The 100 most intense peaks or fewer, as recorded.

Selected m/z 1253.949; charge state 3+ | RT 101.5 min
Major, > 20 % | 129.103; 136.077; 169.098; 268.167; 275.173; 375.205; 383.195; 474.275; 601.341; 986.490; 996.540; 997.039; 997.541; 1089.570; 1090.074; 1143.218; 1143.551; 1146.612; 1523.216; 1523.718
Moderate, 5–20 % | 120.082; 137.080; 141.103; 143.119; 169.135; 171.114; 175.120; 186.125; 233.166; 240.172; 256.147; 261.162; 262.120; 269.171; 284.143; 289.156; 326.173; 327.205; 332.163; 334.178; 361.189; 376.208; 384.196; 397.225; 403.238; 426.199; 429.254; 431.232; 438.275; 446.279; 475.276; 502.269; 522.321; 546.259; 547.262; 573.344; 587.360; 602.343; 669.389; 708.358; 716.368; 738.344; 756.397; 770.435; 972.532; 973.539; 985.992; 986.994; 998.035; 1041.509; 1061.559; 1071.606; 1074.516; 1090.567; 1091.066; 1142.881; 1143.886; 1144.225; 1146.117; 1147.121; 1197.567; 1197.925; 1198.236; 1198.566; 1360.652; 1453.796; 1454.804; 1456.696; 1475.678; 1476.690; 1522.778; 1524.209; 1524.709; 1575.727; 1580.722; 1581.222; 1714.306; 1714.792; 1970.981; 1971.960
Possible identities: {"GIYPAVDPLDSTSTMLQPWIVGEEHYETAQGVKQ": 0.90}
PTMs: none; Intensity explained: 37%; Bonds covered: 10 of 33; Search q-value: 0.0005; Protein match: ATP synthase subunit beta, chloroplastic (atpB, P06284); Taxon: Marchantia polymorpha; Observed mass: 3758.825 Da; Order not fixed by the main ion series: G1-I2, P8-D10, S11-Q17, P18-V21, G22-V32, K33-Q34
Annotated peaks: 136.077 imm Y, 137.080 imm Y 13C, 143.119 a2, 171.114 b2, 268.167 int. PAV, 269.171 int. PAV 13C, 275.173 y2, 326.173 int. DPL, 332.163 int. YPA, 334.178 b3, 383.195 int. PAVD, 384.196 int. PAVD 13C, 397.225 int. PWI, 403.238 a4, 431.232 b4, 474.275 a5, 475.276 a5 13C, 502.269 b5, 573.344 a6, 601.341 b6, 602.343 b6 13C, 716.368 b7, 738.344 y13++, 985.992 y17++, 986.490 y17++ 13C, 986.994 y17++ 13C2, 1041.509 b10, 1475.678 y13, 1476.690 y13 13C, 1970.981 y17

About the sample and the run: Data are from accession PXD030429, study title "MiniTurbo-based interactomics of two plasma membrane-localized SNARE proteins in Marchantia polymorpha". Source species: Marchantia polymorpha. Digestion protease: trypsin. MS2 spectra: HCD, acquired on Q Exactive.